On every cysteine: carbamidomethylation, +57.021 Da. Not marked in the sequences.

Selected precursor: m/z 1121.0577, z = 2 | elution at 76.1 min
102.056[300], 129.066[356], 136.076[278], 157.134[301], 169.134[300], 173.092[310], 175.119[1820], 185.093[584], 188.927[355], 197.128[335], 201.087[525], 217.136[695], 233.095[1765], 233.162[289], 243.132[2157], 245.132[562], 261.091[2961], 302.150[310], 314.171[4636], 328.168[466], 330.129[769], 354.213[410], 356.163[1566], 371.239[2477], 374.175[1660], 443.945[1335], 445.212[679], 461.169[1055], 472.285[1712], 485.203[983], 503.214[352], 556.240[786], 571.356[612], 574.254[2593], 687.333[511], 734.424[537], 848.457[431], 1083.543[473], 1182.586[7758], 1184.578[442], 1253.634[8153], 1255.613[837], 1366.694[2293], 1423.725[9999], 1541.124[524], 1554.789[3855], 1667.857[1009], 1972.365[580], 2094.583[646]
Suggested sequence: EMIEAIMGIAGNYNYVTPVR
Match confidence: near certain, 99%
Runners-up: n/a
Modifications: none; Mass error: +1.7 ppm; Intensity explained: 88%; Cleavages seen: 15 of 19; Protein match: HEAT repeat domain-containing protein (FUT82_09015, A0A0B7GSG4); Neutral mass: 2240.101 Da; Residues whose order the peaks leave open: E1-M2, G11-Y13, P18-V19
Ion assignments:
1423.725: y13
1253.634: y11
1182.586: y10
314.171: int(IEA)
1554.789: y14
261.091: b2
574.254: b5
371.239: y3
1366.694: y12
243.132: int(IE)
175.119: y1
233.095: a2
472.285: y4
374.175: b3
356.163: b3-18
1667.857: y15
485.203: b4-18
556.240: b5-18
217.136: int(MI-28)
445.212: int(MIEA)
571.356: y5
245.132: int(MI)
734.424: y6
201.087: int(EA)
687.333: b6
848.457: y7
354.213: y3-17
129.066: int(AG)
503.214: b4
197.128: int(PV)
302.150: int(IMG)
173.092: int(EA-28)
102.056: a1
169.134: int(PV-28)
136.076: imm. Y

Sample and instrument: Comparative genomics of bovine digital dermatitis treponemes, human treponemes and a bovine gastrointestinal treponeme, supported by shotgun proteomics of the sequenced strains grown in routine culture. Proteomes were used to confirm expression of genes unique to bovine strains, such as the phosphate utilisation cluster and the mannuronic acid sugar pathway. The sample: material: cell pellet. Protein digestion was performed with trypsin. The instrument used was Q Exactive.